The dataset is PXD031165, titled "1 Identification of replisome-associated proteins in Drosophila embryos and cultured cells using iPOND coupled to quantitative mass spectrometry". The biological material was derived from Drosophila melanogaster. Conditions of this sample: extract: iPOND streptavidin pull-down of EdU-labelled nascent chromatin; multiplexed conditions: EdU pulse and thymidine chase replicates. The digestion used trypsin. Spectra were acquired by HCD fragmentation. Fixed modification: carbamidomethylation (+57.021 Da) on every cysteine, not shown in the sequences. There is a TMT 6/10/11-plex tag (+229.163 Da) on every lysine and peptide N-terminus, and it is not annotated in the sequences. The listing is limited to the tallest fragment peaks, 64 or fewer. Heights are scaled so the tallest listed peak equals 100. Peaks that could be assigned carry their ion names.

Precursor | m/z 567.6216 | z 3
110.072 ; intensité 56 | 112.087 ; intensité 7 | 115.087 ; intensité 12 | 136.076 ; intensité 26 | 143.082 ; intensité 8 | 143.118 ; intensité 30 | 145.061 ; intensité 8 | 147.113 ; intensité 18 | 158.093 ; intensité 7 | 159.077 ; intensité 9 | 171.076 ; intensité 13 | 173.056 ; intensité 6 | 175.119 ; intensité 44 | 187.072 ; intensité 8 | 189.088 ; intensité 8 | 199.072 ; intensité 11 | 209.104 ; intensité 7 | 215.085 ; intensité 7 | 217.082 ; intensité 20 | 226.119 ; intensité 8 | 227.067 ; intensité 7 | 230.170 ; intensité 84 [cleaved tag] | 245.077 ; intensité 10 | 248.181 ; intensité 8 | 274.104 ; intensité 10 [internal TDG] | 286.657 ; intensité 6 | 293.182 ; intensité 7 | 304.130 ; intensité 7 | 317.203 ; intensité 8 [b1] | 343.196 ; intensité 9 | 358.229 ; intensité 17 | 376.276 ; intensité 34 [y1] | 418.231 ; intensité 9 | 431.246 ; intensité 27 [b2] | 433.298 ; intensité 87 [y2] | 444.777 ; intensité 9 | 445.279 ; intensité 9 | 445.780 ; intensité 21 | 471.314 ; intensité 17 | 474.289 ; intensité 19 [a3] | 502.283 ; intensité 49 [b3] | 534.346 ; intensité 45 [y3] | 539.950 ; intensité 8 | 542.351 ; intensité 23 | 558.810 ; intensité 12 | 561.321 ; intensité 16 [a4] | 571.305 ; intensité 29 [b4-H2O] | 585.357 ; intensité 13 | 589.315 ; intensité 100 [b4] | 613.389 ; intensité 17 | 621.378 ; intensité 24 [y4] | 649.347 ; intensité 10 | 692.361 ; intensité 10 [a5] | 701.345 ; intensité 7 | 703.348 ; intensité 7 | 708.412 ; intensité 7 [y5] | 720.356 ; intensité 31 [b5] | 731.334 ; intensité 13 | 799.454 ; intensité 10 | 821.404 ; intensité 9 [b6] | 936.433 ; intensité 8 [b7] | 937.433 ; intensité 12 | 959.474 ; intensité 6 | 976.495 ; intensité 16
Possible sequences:
* SNASMTDGSSTGK 99%
Modified residues: only the fixed ones
Calculated monoisotopic mass: 1699.8453 Da
Backbone bonds with an ion: 12 of 12
Observed mass: 1699.843 Da